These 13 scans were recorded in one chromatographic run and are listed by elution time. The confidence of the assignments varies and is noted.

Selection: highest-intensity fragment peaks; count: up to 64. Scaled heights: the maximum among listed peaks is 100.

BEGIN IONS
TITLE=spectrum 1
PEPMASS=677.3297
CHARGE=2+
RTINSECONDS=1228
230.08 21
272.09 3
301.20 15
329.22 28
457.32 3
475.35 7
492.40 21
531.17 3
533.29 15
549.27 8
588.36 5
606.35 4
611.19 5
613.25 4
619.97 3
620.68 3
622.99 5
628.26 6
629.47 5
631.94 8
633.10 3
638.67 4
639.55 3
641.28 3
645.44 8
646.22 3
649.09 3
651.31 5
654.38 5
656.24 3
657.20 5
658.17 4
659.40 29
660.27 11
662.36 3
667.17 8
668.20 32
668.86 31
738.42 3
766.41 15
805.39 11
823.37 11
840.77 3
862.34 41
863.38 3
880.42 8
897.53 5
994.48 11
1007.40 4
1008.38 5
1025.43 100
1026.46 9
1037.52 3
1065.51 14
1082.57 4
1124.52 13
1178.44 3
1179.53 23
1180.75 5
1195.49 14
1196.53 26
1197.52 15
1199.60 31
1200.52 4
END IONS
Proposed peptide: [TMT6plex]-VYGGC[Carbamidomethyl]GGNANR
Probability: 99%
Alternatives: n/a
Molecular formula: C52[13C]4H89N18[15N]O18S | Mass error: -0.7 ppm | Bond coverage: 10 of 10 | From protein: Collagen alpha-1(VII) chain (COL7A1, Q02388) | Precursor neutral mass: 1352.645 Da | Specificity: one end was not made by the enzyme
Ion assignments: 805.39 (y8), 862.34 (y9), 1025.43 (y10), 329.22 (b1), 492.40 (b2), 549.27 (b3), 606.35 (b4), 766.41 (b5), 823.37 (b6), 880.42 (b7), 994.48 (b8), 1065.51 (b9), 1179.53 (b10), 272.09 (y2-NH3), 1007.40 (y10-H2O), 1008.38 (y10-NH3), 301.20 (a1), 738.42 (a5), 1037.52 (a9), 668.20 (p-H2O 2+), 863.38 (y9 isotope), 1026.46 (y10 isotope)

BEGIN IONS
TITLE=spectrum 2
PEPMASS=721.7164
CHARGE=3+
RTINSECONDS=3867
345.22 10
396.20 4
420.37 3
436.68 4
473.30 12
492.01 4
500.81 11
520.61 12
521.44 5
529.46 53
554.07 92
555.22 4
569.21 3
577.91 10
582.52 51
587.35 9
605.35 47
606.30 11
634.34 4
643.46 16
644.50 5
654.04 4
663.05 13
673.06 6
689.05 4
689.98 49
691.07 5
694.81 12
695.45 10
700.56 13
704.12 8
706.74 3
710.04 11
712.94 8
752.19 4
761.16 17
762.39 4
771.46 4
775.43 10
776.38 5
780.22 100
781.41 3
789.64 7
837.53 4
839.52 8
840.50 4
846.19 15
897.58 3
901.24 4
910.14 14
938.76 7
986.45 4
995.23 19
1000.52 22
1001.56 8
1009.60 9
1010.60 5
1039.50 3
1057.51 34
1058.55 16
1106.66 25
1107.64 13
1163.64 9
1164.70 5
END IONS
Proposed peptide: [TMT6plex]-GSSGSP[Oxidation]GPQGPP[Oxidation]GPVGLQGLR
Probability: 75%
Alternatives: n/a
Precursor neutral mass: 2162.127 Da
Ion assignments: 345.22 (y3), 473.30 (y4), 643.46 (y6), 839.52 (y8), 420.37 (y8 2+), 1009.60 (y10), 1106.66 (y11), 554.07 (y11 2+), 1163.64 (y12), 582.52 (y12 2+), 694.81 (y14 2+), 780.22 (y16 2+), 605.35 (b5), 775.43 (b7), 1000.52 (b9), 500.81 (b9 2+), 1057.51 (b10), 529.46 (b10 2+), 577.91 (b11 2+), 634.34 (b12 2+), 663.05 (b13 2+), 761.16 (b15 2+), 789.64 (b16 2+), 846.19 (b17 2+), 910.14 (b18 2+), 995.23 (b20 2+), 587.35 (b5-H2O), 1039.50 (b10-H2O), 606.30 (b5 isotope), 644.50 (y6 isotope), 776.38 (b7 isotope), 840.50 (y8 isotope), 1001.56 (b9 isotope), 1010.60 (y10 isotope), 1058.55 (b10 isotope), 1107.64 (y11 isotope), 1164.70 (y12 isotope)

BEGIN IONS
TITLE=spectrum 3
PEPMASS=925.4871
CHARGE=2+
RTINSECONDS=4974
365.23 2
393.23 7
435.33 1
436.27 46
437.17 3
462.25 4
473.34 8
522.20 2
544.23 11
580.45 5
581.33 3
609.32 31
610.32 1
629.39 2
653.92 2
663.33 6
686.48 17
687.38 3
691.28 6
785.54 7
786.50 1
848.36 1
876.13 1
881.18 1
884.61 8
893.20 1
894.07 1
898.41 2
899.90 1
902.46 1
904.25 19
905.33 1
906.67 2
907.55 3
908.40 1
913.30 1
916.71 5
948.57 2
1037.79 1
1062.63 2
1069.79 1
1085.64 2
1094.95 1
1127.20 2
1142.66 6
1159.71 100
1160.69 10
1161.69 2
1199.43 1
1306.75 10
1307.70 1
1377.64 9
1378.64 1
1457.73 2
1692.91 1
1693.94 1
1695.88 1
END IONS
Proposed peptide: [TMT6plex]-YC[Trioxidation]FPNYVGRPK[TMT6plex]
Probability: 90%
Alternatives: n/a
Molecular formula: C79[13C]8H130N18[15N]2O22S | Mass error: -0.1 ppm | Bond coverage: 7 of 10 | Precursor neutral mass: 1848.960 Da
Ion assignments: 473.34 (y2), 686.48 (y4), 785.54 (y5), 948.57 (y6), 1159.71 (y8), 580.45 (y8 2+), 1306.75 (y9), 653.92 (y9 2+), 393.23 (b1), 544.23 (b2), 691.28 (b3), 1377.64 (b9), 1142.66 (y8-NH3), 663.33 (a3), 916.71 (p-H2O 2+), 687.38 (y4 isotope), 786.50 (y5 isotope), 1160.69 (y8 isotope), 1307.70 (y9 isotope), 1378.64 (b9 isotope)

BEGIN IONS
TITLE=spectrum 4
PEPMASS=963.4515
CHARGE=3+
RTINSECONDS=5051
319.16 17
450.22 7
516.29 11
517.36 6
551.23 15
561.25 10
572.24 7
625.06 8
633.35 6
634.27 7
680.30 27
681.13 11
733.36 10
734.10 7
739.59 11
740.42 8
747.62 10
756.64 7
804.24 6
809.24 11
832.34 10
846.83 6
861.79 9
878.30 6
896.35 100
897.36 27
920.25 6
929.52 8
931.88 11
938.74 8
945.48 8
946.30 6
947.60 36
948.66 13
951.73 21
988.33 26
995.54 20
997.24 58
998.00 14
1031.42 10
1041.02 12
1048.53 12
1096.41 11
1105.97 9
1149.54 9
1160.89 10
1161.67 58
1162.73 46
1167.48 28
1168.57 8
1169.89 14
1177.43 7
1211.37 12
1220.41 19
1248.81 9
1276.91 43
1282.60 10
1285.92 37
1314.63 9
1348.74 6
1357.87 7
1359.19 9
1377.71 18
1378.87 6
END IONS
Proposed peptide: [TMT6plex]-FQGASNLTLSETQN[Deamidated]GDVSEETMGSR
Probability: 95%
Alternatives: n/a
Molecular formula: C115[13C]4H191N32[15N]O48S | Mass error: -0.6 ppm | Bond coverage: 15 of 24 | From protein: ATP-dependent RNA helicase DDX18 (DDX18, Q9NVP1) | Precursor neutral mass: 2887.333 Da
Ion assignments: 319.16 (y3), 450.22 (y4), 551.23 (y5), 680.30 (y6), 809.24 (y7), 896.35 (y8), 995.54 (y9), 1167.48 (y11), 1282.60 (y12), 756.64 (y14 2+), 633.35 (b4), 1048.53 (b8), 1161.67 (b9), 1248.81 (b10), 1377.71 (b11), 861.79 (b14 2+), 997.24 (b17 2+), 1169.89 (b20 2+), 1220.41 (b21 2+), 1285.92 (b22 2+), 1357.87 (b24 2+), 878.30 (y8-H2O), 1149.54 (y11-H2O), 929.52 (b7-H2O), 1276.91 (b22-H2O 2+), 1348.74 (b24-H2O 2+), 947.60 (b16 2+ or b7), 681.13 (y6 isotope), 897.36 (y8 isotope), 1162.73 (b9 isotope), 1168.57 (y11 isotope), 1378.87 (b11 isotope)

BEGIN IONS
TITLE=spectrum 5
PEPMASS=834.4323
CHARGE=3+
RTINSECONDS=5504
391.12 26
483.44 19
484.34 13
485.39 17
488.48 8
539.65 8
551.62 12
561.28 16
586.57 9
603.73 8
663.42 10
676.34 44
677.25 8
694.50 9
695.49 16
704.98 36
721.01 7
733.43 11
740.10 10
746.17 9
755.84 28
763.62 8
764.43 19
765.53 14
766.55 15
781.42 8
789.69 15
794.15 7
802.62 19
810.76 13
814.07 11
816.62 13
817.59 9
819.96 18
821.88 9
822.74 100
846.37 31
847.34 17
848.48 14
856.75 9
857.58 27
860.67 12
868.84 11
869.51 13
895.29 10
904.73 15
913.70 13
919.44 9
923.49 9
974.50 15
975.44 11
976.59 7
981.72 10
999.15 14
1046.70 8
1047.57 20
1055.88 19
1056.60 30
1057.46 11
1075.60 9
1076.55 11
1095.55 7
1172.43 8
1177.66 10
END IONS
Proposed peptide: none found
Precursor neutral mass: 2500.275 Da

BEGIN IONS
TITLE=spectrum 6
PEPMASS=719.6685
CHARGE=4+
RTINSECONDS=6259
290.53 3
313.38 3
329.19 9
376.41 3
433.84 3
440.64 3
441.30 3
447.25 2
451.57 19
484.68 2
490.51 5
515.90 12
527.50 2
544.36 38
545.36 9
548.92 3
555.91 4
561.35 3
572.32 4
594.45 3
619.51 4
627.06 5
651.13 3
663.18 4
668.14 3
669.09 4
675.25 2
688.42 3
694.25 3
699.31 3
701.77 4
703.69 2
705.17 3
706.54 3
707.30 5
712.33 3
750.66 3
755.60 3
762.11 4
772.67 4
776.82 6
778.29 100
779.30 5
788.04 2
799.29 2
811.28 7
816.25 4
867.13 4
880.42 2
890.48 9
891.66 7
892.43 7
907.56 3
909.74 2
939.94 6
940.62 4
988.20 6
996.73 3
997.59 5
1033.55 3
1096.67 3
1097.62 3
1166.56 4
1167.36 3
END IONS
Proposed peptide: [TMT6plex]-VPTANVSVVDLTC[Trioxidation]RLEK[TMT6plex]PAK[TMT6plex]
Probability: 80%
Alternatives: n/a
Precursor neutral mass: 2874.645 Da
Ion assignments: 447.25 (y2), 544.36 (y3), 451.57 (y4 2+), 515.90 (y5 2+), 890.48 (y11 2+), 329.19 (b1), 712.33 (b5), 997.59 (b8), 1096.67 (b9), 778.29 (b17 3+), 545.36 (y3 isotope)

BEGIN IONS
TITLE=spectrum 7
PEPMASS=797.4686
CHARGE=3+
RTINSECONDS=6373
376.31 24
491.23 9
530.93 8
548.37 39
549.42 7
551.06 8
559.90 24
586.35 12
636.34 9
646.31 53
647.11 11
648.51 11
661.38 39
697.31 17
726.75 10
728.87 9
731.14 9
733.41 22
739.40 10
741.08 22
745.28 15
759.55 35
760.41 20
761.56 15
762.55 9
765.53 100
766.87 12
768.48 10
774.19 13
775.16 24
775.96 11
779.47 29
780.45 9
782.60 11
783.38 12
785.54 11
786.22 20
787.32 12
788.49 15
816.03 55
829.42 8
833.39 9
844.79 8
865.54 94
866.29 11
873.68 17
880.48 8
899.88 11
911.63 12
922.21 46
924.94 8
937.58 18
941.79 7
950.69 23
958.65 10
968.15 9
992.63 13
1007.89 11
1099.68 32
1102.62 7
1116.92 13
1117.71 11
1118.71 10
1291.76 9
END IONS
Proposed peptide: [TMT6plex]-K[TMT6plex]NEGLTW[Trp->Kynurenin]PELVIGDK[TMT6plex]
Probability: 85%
Alternatives: n/a
Molecular formula: C100[13C]12H183N22[15N]3O31 | Mass error: +0.6 ppm | Bond coverage: 7 of 14 | From protein: NudC domain-containing protein 1 (NUDCD1, Q96RS6) | Precursor neutral mass: 2389.384 Da
Ion assignments: 376.31 (y1), 491.23 (y2), 548.37 (y3), 661.38 (y4), 873.68 (y6), 1099.68 (y8), 1291.76 (b7), 646.31 (b7 2+), 759.55 (b9 2+), 816.03 (b10 2+), 865.54 (b11 2+), 922.21 (b12 2+), 950.69 (b13 2+), 941.79 (b13-H2O 2+), 549.42 (y3 isotope)

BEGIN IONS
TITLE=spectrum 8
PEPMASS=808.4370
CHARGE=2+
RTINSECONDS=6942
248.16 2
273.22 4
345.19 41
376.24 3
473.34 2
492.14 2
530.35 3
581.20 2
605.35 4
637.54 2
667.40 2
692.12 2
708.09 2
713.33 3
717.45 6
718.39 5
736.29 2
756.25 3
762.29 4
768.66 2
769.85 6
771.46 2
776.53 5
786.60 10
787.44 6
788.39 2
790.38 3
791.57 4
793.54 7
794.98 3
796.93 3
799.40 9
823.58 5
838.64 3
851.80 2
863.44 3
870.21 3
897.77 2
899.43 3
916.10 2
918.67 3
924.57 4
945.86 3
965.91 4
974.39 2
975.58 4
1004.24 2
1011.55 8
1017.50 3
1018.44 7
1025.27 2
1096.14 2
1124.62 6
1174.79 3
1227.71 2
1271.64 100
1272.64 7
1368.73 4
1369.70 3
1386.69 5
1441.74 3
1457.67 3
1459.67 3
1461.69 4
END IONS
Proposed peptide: [TMT6plex]-N[Deamidated]FLSTPQFLYR
Probability: 99%
Alternatives: n/a
Molecular formula: C74[13C]4H115N16[15N]O20 | Mass error: -0.9 ppm | Bond coverage: 6 of 10 | From protein: Derlin-1 (DERL1, Q9BUN8) | Precursor neutral mass: 1614.859 Da
Ion assignments: 823.58 (y6), 924.57 (y7), 1011.55 (y8), 1124.62 (y9), 1271.64 (y10), 345.19 (b1), 605.35 (b3), 793.54 (b5), 1441.74 (b10), 799.40 (p-H2O 2+), 1272.64 (y10 isotope)

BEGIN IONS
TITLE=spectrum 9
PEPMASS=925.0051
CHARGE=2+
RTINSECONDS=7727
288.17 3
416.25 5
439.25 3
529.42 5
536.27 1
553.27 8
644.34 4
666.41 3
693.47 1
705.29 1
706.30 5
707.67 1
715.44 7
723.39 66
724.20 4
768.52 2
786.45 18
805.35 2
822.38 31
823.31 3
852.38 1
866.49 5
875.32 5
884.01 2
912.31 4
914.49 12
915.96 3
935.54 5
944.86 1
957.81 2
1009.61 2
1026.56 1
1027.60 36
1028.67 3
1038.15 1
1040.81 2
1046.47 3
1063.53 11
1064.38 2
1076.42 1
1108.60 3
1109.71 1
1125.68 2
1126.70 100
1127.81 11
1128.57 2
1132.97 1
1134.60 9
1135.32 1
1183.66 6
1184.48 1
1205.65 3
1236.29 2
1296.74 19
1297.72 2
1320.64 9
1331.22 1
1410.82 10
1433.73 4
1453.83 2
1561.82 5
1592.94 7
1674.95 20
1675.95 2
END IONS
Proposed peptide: [TMT6plex]-SVLDAAQIVGLNC[Trioxidation]LR
Probability: 90%
Alternatives: n/a
Molecular formula: C75[13C]4H138N21[15N]O26S | Mass error: -1.2 ppm | Bond coverage: 13 of 14 | From protein: Heat shock protein 105 kDa (HSPH1, Q92598) | Precursor neutral mass: 1847.996 Da
Ion assignments: 288.17 (y2), 439.25 (y3), 553.27 (y4), 666.41 (y5), 723.39 (y6), 822.38 (y7), 935.54 (y8), 1063.53 (y9), 1134.60 (y10), 1205.65 (y11), 1320.64 (y12), 1433.73 (y13), 416.25 (b2), 529.42 (b3), 644.34 (b4), 715.44 (b5), 786.45 (b6), 914.49 (b7), 1027.60 (b8), 1126.70 (b9), 1183.66 (b10), 1296.74 (b11), 1410.82 (b12), 1561.82 (b13), 1674.95 (b14), 706.30 (y6-NH3), 1046.47 (y9-NH3), 1009.61 (b8-H2O), 1108.60 (b9-H2O), 915.96 (p-H2O 2+), 724.20 (y6 isotope), 823.31 (y7 isotope), 1028.67 (b8 isotope), 1064.38 (y9 isotope), 1127.81 (b9 isotope), 1184.48 (b10 isotope), 1297.72 (b11 isotope), 1675.95 (b14 isotope)

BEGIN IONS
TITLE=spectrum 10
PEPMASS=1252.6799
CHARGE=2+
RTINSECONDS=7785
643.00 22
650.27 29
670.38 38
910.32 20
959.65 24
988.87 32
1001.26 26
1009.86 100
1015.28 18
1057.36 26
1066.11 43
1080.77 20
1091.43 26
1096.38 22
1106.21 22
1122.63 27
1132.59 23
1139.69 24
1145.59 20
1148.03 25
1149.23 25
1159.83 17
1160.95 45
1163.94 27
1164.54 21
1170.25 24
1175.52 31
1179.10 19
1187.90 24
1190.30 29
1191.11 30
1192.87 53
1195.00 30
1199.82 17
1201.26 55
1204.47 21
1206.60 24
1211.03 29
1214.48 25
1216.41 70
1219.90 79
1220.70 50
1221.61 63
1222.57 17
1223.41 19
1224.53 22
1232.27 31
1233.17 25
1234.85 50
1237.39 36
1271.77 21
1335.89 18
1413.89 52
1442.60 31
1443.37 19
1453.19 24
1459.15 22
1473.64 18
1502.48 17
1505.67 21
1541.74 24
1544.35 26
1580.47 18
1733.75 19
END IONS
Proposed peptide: [TMT6plex]-IITITGTQDQIQNAQYLLQN
Probability: 75%
Alternatives: n/a
Precursor neutral mass: 2503.345 Da
Ion assignments: 650.27 (y5), 1091.43 (y9), 1204.47 (y10), 1733.75 (y15), 670.38 (b4), 1057.36 (b8), 1413.89 (b11), 1541.74 (b12)

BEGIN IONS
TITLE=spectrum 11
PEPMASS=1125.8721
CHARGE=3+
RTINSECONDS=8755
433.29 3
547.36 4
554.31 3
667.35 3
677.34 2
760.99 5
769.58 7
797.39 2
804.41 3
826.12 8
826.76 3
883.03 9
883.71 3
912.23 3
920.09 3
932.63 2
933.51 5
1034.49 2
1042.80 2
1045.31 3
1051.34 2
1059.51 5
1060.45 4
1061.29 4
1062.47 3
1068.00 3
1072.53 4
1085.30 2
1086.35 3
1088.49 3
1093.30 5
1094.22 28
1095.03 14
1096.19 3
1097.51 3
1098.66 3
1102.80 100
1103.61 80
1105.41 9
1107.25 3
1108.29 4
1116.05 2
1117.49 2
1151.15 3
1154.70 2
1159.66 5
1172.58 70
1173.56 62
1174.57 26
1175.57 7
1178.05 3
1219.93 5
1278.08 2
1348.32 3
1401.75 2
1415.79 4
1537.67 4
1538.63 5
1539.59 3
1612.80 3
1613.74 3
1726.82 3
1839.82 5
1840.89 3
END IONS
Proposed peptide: [TMT6plex]-TFFGDDFIPN[Deamidated]DILIGC[Carbamidomethyl]EEEEQENGK[TMT6plex]
Probability: 90%
Alternatives: n/a
Molecular formula: C143[13C]8H225N31[15N]2O52S | Mass error: +1.1 ppm | Bond coverage: 10 of 24 | From protein: DNA mismatch repair protein Msh6 (MSH6, P52701) | Precursor neutral mass: 3374.594 Da
Ion assignments: 433.29 (y2), 547.36 (y3), 804.41 (y5), 933.51 (y6), 1537.67 (y11), 826.12 (y12 2+), 1102.80 (y17 2+), 797.39 (b5), 1059.51 (b7), 1172.58 (b8), 1612.80 (b12), 920.09 (b14 2+), 1173.56 (b8 isotope), 1613.74 (b12 isotope)

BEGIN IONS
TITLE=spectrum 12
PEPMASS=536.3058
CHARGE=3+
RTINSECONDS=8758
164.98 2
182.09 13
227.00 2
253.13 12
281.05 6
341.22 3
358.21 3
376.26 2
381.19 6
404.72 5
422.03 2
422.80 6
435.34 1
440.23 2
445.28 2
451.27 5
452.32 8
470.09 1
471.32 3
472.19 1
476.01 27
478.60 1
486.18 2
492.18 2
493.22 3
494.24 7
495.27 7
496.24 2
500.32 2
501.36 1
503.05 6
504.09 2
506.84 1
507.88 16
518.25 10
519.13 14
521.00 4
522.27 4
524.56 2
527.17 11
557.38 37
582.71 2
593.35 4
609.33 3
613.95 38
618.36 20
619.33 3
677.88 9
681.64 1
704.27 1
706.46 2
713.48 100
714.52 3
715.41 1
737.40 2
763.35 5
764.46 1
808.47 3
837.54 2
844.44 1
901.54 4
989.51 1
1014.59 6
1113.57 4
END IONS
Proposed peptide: [TMT6plex]-ALGFPEGLVIQAY
Probability: 90%
Alternatives: n/a
Molecular formula: C74[13C]4H120N15[15N]O20 | Mass error: -0.8 ppm | Bond coverage: 9 of 12 | From protein: UV excision repair protein RAD23 homolog B (RAD23B, P54727) | Precursor neutral mass: 1605.896 Da | Specificity: one end was not made by the enzyme
Ion assignments: 182.09 (y1), 253.13 (y2), 381.19 (y3), 494.24 (y4), 593.35 (y5), 706.46 (y6), 763.35 (y7), 989.51 (y9), 471.32 (b3), 618.36 (b4), 844.44 (b6), 422.80 (b6 2+), 901.54 (b7), 451.27 (b7 2+), 1014.59 (b8), 507.88 (b8 2+), 1113.57 (b9), 557.38 (b9 2+), 613.95 (b10 2+), 677.88 (b11 2+), 713.48 (b12 2+), 619.33 (b4 isotope), 764.46 (y7 isotope)

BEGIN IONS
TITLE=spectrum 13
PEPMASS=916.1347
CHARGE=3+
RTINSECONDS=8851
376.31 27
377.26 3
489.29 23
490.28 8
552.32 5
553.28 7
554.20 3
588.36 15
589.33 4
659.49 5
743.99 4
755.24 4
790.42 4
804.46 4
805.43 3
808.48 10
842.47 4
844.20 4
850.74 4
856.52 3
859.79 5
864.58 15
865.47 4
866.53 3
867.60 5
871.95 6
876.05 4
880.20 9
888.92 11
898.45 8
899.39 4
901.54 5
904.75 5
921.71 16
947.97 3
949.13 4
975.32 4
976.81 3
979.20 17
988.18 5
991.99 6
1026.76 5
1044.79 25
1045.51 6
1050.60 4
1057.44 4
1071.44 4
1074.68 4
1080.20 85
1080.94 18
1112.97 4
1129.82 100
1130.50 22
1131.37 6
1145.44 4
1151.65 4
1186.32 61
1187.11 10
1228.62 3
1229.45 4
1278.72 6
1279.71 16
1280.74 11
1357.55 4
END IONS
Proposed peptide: [TMT6plex]-YYQSEEQAEEELLDMAVLK[TMT6plex]
Probability: 90%
Alternatives: n/a
Molecular formula: C116[13C]8H194N24[15N]2O41S | Mass error: -0.1 ppm | Bond coverage: 10 of 18 | From protein: DNA replication licensing factor MCM4 (MCM4, P33991) | Precursor neutral mass: 2745.382 Da | Specificity: one end was not made by the enzyme
Ion assignments: 376.31 (y1), 489.29 (y2), 588.36 (y3), 659.49 (y4), 790.42 (y5), 1228.62 (b8), 1357.55 (b9), 743.99 (b10 2+), 808.48 (b11 2+), 921.71 (b13 2+), 979.20 (b14 2+), 1044.79 (b15 2+), 1080.20 (b16 2+), 1129.82 (b17 2+), 1186.32 (b18 2+), 377.26 (y1 isotope), 490.28 (y2 isotope), 589.33 (y3 isotope)

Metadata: Source species: Homo sapiens. Sample details: fraction: 18. Protease: trypsin. Acquisition details: instrument Orbitrap Fusion Lumos, fragmentation CID. MS2 resolution: low (0.5 m/z tolerance).